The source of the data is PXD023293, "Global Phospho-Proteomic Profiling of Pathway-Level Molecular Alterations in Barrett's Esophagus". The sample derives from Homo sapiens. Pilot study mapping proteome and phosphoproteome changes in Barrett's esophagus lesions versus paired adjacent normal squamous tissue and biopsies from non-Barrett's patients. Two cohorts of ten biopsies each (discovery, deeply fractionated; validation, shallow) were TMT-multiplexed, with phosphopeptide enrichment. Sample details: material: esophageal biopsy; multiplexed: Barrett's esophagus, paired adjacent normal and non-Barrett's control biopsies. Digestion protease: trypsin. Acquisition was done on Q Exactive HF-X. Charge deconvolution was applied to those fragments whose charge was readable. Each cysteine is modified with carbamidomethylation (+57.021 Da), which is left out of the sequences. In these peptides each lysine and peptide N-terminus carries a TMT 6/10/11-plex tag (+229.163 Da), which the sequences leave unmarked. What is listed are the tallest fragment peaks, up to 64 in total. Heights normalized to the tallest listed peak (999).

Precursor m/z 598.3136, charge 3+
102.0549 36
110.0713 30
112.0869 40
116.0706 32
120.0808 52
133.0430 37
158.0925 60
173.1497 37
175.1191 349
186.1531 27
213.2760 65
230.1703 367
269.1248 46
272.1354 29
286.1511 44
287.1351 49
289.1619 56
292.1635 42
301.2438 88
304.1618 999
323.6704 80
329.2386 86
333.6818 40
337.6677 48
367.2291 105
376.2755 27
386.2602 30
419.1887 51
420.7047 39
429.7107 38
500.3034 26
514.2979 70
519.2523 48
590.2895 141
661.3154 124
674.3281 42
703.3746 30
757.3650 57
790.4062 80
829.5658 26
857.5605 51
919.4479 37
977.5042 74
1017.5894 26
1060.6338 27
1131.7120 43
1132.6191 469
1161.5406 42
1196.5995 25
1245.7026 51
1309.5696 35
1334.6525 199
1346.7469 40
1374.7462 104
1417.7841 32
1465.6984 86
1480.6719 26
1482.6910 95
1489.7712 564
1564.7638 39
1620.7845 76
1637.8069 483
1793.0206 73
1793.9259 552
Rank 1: VGNKCDLEDER (prob. 99%)
Molecular formula: C68[13C]8H127N19[15N]2O26S | Theoretical neutral mass: 1791.9191 Da | Precursor mass error: -0.1 ppm | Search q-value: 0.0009 | Measured neutral mass: 1791.919 Da | Termini: one end was not made by the enzyme | Residues the ladder does not order: none
Peak annotations:
m/z 102.0549: imm E
m/z 112.0869: imm R-NH3
m/z 133.0430: imm C(cam)
m/z 158.0925: y1-NH3
m/z 175.1191: y1
m/z 230.1703: tag ion
m/z 286.1511: y2-H2O
m/z 287.1351: y2-NH3
m/z 301.2438: a1
m/z 304.1618: y2
m/z 329.2386: b1
m/z 386.2602: b2
m/z 419.1887: y3
m/z 500.3034: b3
m/z 661.3154: y5
m/z 829.5658: a4
m/z 857.5605: b4
m/z 1017.5894: b5
m/z 1132.6191: b6
m/z 1245.7026: b7
m/z 1346.7469: a8
m/z 1374.7462: b8
m/z 1489.7712: b9